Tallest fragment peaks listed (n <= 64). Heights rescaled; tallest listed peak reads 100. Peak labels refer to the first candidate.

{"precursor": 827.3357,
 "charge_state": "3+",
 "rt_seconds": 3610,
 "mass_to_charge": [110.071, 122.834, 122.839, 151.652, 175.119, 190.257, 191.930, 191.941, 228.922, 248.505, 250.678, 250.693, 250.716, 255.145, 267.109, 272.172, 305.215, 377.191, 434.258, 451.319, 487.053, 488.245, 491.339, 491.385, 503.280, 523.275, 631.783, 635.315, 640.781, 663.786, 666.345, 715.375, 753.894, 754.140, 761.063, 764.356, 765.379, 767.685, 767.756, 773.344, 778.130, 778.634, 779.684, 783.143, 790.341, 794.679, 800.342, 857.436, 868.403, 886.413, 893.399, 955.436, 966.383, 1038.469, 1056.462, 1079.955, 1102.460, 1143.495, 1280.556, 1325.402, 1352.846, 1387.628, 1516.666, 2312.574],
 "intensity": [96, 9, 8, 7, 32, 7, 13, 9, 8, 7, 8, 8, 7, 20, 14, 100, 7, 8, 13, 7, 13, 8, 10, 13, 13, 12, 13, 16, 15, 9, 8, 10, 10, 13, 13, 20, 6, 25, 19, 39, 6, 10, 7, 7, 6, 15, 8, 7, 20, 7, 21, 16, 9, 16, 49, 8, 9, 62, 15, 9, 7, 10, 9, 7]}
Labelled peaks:
- 110.07: imm H
- 175.12: y1
- 255.15: y2-NH3
- 272.17: y2
- 305.22: tag ion
- 434.26: b1
- 488.25: y4
- 503.28: b2-H3PO4
- 635.32: y5
- 640.78: y10^2+
- 663.79: b9-H3PO4^2+
- 666.35: b3-H3PO4
- 764.36: y6
- 794.68: prec-H3PO4^3+
- 868.40: b5-H3PO4
- 893.40: y7
- 955.44: b6-H3PO4
- 966.38: b5
- 1056.46: y8
- 1102.46: b7-H3PO4
- 1143.50: y9
- 1280.56: y10
Best candidate: (tmtpro)-ES(ph)YSDSM(ox)HSYEEFSEPR
Chance of being right: 75%
Next best: (tmtpro)-ESYS(ph)DSM(ox)HSYEEFSEPR (confidence 20%)
The site of the modification is ambiguous.
Source protein: Protein unc-13 homolog A (Unc13a, Q4KUS2)
Organism: Mus musculus

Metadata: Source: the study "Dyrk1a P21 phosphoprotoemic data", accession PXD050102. This sample is of Mus musculus origin. Sample details: material: whole brain; time: postnatal day 21; extract: phosphopeptide immunoaffinity enrichment. The protease used was trypsin. Precursors were fragmented using HCD; instrument: Orbitrap Fusion.